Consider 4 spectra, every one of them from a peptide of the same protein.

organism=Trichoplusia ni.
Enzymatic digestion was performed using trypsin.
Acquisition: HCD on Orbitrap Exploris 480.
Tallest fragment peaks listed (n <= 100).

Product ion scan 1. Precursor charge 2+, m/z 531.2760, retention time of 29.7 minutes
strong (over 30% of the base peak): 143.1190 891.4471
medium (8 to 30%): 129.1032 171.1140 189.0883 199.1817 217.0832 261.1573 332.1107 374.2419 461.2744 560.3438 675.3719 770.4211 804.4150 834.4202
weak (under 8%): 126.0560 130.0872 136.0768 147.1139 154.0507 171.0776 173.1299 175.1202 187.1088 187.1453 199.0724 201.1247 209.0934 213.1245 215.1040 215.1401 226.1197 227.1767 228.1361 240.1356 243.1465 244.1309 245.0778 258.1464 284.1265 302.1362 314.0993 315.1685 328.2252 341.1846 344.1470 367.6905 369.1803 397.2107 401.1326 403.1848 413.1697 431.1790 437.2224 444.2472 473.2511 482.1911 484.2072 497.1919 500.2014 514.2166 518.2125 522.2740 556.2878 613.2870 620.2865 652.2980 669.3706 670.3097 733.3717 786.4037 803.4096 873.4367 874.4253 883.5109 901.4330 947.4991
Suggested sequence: GLSEDVSINK - firm, 99%
Annotated peaks: 147.11 y1; 261.16 y2; 374.24 y3; 461.27 y4; 560.34 y5; 675.37 y6; 804.42 y7; 891.45 y8; 171.11 b2; 258.15 b3; 129.10 y1-H2O; 130.09 y1-NH3; 243.15 y2-H2O; 244.13 y2-NH3; 444.25 y4-NH3; 786.40 y7-H2O; 873.44 y8-H2O; 874.43 y8-NH3; 437.22 y8-H2O++; 240.14 b3-H2O; 369.18 b4-H2O; 484.21 b5-H2O; 670.31 b7-H2O; 143.12 a2; 522.27 parent-H2O++; 173.13 internal LS-CO; 187.11 internal VS; 189.09 internal SE-CO; 199.07 internal SE-H2O; 201.12 internal LS; 215.10 internal DV; 217.08 internal SE; 228.14 internal IN; 245.08 internal ED; 284.13 internal DVS-H2O; 302.14 internal DVS; 314.10 internal SED-H2O; 315.17 internal SIN; 332.11 internal SED; 344.15 internal EDV; 431.18 internal SEDV

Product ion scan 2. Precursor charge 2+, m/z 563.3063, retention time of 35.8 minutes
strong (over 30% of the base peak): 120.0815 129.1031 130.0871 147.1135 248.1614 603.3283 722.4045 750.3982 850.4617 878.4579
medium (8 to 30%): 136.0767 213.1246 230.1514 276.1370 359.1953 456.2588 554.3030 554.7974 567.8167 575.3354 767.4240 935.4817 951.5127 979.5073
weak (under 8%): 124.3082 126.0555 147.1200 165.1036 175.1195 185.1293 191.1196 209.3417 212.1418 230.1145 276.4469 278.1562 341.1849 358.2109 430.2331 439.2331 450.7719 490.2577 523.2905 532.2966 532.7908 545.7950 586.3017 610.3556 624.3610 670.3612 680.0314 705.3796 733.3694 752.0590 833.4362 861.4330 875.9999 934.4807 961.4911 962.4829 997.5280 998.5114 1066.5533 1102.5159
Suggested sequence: RLGEFFQTK - good, 95%
Annotated peaks: 147.11 y1; 248.16 y2; 523.29 y4; 670.36 y5; 456.26 b4; 603.33 b5; 750.40 b6; 878.46 b7; 979.51 b8; 490.26 b8++; 129.10 y1-H2O; 130.09 y1-NH3; 230.15 y2-H2O; 358.21 y3-H2O; 359.20 y3-NH3; 439.23 b4-NH3; 586.30 b5-NH3; 733.37 b6-NH3; 861.43 b7-NH3; 961.49 b8-H2O; 962.48 b8-NH3; 575.34 a5; 722.40 a6; 850.46 a7; 951.51 a8; 554.30 parent-H2O++; 554.80 parent-NH3++; 230.11 internal QT; 276.14 internal FQ; 120.08 F immonium

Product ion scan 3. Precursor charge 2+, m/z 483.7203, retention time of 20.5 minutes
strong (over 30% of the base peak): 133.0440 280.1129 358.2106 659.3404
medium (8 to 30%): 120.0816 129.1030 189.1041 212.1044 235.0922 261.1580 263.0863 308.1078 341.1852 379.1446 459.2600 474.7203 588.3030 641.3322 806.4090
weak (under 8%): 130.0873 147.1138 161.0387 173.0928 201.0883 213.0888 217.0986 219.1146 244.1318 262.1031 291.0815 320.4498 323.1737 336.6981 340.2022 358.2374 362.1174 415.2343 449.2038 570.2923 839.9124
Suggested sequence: C[Carbamidomethyl]FAETPNK - firm, 99%
Annotated peaks: 147.11 y1; 261.16 y2; 358.21 y3; 459.26 y4; 588.30 y5; 659.34 y6; 806.41 y7; 308.11 b2; 379.14 b3; 129.10 y1-H2O; 130.09 y1-NH3; 244.13 y2-NH3; 340.20 y3-H2O; 341.19 y3-NH3; 570.29 y5-H2O; 641.33 y6-H2O; 133.04 a1; 280.11 a2; 474.72 parent-H2O++; 173.09 internal AE-CO; 201.09 internal AE; 212.10 internal PN; 219.11 internal FA; 449.20 internal FAET; 120.08 F immonium

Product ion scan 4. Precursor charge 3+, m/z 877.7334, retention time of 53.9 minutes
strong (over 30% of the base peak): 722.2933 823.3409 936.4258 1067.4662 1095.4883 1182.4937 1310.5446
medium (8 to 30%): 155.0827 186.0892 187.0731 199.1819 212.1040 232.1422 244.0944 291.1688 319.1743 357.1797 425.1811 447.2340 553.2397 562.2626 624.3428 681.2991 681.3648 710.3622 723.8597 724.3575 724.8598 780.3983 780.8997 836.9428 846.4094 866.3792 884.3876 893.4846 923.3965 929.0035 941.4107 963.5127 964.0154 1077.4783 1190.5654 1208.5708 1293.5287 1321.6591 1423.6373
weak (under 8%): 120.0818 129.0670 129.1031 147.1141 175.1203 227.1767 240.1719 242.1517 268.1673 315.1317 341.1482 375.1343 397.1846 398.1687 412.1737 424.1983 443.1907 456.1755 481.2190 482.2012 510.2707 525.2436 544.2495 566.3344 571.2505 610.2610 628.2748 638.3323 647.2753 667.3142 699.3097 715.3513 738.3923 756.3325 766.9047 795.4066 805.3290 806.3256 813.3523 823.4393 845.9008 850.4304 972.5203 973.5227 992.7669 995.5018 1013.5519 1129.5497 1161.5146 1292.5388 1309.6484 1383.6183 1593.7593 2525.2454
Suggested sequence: GAGEGAGAGAGGAGPGLLQDMLTC[Carbamidomethyl]DQSGR - firm, 99%
Annotated peaks: 175.12 y1; 232.14 y2; 319.17 y3; 447.23 y4; 562.26 y5; 722.29 y6; 823.34 y7; 412.17 y7++; 936.43 y8; 1067.47 y9; 1182.49 y10; 1310.54 y11; 1423.64 y12; 1593.76 y14; 845.90 y15++; 129.07 b2; 186.09 b3; 315.13 b4; 443.19 b6; 571.25 b8; 628.27 b9; 699.31 b10; 756.33 b11; 813.35 b12; 884.39 b13; 941.41 b14; 1095.49 b16; 1208.57 b17; 1321.66 b18; 544.25 y5-H2O; 805.33 y7-H2O; 1292.54 y11-H2O; 1293.53 y11-NH3; 425.18 b6-H2O; 482.20 b7-H2O; 553.24 b8-H2O; 610.26 b9-H2O; 681.30 b10-H2O; 866.38 b13-H2O; 923.40 b14-H2O; 1077.48 b16-H2O; 1190.57 b17-H2O; 155.08 internal GP; 187.07 internal GE; 199.18 internal LL-CO; 212.10 internal GPG; 227.18 internal LL; 242.15 internal LQ; 244.09 internal QD; 268.17 internal PGL; 357.18 internal LQD; 375.13 internal QDM; 624.34 internal PGLLQD; 846.41 y15++ isotope

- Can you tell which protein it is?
  116 kDa U5 small nuclear ribonucleoprotein component (LOC113494621, A0A7E5VKK1).

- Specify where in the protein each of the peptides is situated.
  GAGEGAGAGAGGAGPGLLQDMLTCDQSGR (463-491), CFAETPNK (692-699), RLGEFFQTK (731-739), GLSEDVSINK (960-969).

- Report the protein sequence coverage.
  In residues: 56 of 987, or 6%.